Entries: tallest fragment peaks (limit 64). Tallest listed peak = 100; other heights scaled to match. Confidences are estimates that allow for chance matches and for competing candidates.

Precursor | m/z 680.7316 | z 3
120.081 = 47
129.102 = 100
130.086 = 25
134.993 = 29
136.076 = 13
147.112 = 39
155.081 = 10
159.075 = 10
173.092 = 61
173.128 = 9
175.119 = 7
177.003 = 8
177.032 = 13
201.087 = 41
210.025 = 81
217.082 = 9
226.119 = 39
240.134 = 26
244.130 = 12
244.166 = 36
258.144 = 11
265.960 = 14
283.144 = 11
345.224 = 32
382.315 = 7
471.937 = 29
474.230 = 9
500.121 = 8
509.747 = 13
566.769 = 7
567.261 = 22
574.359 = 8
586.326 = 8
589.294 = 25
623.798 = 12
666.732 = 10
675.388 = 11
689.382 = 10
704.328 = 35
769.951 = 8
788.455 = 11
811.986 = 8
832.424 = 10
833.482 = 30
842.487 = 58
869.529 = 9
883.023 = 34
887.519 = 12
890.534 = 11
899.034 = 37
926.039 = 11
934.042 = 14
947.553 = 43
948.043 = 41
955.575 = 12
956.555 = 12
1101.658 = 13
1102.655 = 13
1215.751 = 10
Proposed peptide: [Carbamyl]-SILSELVRQDRLIVVEK
Confidence: about even, 40%
Alternative assignments: none in contention
Identified fragments: 129.102 is y1-H2O | 130.086 is y1-NH3 | 147.112 is y1 | 226.119 is b2-H2O | 244.130 is b2 | 258.144 is y2-H2O | 833.482 is b14²⁺ | 842.487 is y14²⁺ | 883.023 is b15²⁺ | 890.534 is y15-NH3²⁺ | 899.034 is y15²⁺ | 947.553 is b16²⁺ | 955.575 is y16²⁺

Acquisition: Peptides were generated by digestion with trypsin. Tandem mass spectra were obtained on Q Exactive Plus.